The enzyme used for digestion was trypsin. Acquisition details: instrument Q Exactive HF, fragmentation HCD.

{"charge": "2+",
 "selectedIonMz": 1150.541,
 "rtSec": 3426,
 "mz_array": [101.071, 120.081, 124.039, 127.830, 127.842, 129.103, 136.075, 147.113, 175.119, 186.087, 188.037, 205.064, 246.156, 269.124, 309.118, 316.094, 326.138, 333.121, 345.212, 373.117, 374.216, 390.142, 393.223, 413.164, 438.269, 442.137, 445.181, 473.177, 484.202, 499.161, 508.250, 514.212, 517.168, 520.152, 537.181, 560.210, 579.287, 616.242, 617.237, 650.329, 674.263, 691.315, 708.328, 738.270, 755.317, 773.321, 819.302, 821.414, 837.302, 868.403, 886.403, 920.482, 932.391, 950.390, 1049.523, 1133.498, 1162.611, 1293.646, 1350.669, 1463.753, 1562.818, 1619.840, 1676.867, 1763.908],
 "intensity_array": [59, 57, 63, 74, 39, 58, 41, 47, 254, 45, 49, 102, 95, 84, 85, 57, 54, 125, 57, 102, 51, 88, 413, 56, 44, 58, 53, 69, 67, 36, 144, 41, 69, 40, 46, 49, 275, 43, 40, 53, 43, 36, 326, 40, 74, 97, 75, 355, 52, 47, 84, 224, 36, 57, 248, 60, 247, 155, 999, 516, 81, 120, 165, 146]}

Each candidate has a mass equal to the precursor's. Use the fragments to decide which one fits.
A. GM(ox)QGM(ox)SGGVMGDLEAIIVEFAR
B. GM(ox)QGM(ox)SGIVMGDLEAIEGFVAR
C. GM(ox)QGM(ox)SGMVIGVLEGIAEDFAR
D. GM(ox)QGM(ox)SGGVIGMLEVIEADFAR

(D)
Matched ions (b and y): 12 for A, 9 for B, 13 for C and 21 for D.

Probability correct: 0.99
Fragment ions: 175.119 [y1]; 246.156 [y2]; 393.223 [y3]; 508.250 [y4]; 579.287 [y5]; 708.328 [y6]; 821.414 [y7]; 920.482 [y8]; 1049.523 [y9]; 1162.611 [y10]; 1293.646 [y11]; 1350.669 [y12]; 1463.753 [y13]; 1562.818 [y14]; 1619.840 [y15]; 1676.867 [y16]; 1763.908 [y17]; 205.064 [b2]; 333.121 [b3]; 390.142 [b4]; 537.181 [b5]; 269.124 [b3-CH4SO]; 316.094 [b3-NH3]; 373.117 [b4-NH3]; 473.177 [b5-CH4SO]; 520.152 [b5-NH3]; 560.210 [b6-CH4SO]; 617.237 [b7-CH4SO]; 773.321 [b9-CH4SO]; 886.403 [b10-CH4SO]; 932.391 [b10-H2O]; 186.087 [int. QG]; 101.071 [immonium Q]; 120.081 [immonium F]